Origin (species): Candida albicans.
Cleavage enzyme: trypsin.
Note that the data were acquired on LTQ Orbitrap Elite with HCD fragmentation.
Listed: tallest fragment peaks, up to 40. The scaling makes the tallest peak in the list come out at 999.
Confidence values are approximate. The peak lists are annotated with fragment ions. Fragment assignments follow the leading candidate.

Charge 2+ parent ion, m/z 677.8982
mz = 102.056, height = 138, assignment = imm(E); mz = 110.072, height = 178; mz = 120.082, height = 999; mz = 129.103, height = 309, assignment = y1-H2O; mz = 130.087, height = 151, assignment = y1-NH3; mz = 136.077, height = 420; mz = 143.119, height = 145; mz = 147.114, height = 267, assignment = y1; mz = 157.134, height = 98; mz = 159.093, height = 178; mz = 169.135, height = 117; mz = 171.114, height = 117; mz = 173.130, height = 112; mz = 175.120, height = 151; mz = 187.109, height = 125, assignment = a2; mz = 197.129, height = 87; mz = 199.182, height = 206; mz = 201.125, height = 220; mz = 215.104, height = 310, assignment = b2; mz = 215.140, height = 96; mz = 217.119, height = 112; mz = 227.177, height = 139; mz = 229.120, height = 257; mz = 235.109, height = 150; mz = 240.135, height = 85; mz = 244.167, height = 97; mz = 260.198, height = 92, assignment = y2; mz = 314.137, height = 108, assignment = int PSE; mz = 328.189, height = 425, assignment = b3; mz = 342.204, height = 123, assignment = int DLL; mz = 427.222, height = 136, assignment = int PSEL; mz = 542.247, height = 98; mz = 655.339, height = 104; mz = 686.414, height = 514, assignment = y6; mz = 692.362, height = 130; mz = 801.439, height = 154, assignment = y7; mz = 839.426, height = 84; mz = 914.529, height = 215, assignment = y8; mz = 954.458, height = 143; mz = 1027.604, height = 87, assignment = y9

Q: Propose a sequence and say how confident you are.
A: VDLLLDPSELLK, almost certain

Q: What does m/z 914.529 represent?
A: At m/z 914.529 the ion is y8, which denotes the last 8 residues (LDPSELLK), charge 1+.

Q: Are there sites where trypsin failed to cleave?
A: The peptide contains none.

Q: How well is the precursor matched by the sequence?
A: Theoretical m/z 677.8950; mass error +4.7 ppm.

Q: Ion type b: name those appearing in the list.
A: b2 and b3.